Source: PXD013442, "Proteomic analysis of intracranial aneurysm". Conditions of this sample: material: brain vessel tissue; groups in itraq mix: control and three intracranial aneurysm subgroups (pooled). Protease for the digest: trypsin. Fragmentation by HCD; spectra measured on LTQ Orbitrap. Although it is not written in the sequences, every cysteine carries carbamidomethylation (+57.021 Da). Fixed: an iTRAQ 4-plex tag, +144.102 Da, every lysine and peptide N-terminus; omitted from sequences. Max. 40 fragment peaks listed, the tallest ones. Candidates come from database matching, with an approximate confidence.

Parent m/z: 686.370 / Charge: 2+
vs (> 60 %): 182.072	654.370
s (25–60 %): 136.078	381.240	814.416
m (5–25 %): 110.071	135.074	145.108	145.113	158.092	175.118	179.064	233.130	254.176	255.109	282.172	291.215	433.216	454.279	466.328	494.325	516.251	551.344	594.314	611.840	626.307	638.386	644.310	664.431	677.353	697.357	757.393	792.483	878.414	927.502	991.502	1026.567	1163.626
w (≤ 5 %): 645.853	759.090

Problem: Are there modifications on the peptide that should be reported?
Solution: Yes, it carries oxidation on M7.

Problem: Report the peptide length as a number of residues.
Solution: It contains 11 residues.

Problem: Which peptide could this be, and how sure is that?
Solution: HVIGLQM[Oxidation]GSNR (0.99)

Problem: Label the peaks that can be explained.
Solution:
654.370	precursor-CH4SO++
814.416	y8-CH4SO
381.240	b2
282.172	b1
494.325	b3
433.216	y4
927.502	y9-CH4SO
644.310	y6-CH4SO
677.353	precursor-H2O++
110.071	Imm-H
878.414	y8
757.393	y7-CH4SO
551.344	b4
466.328	a3
1026.567	y10-CH4SO
516.251	y5-CH4SO
158.092	y1-NH3
664.431	b5
254.176	a1
991.502	y9
175.118	y1
792.483	b6

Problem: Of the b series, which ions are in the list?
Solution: b1, b2, b3, b4, b5 and b6.

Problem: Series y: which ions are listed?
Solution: y1, y4, y8 and y9.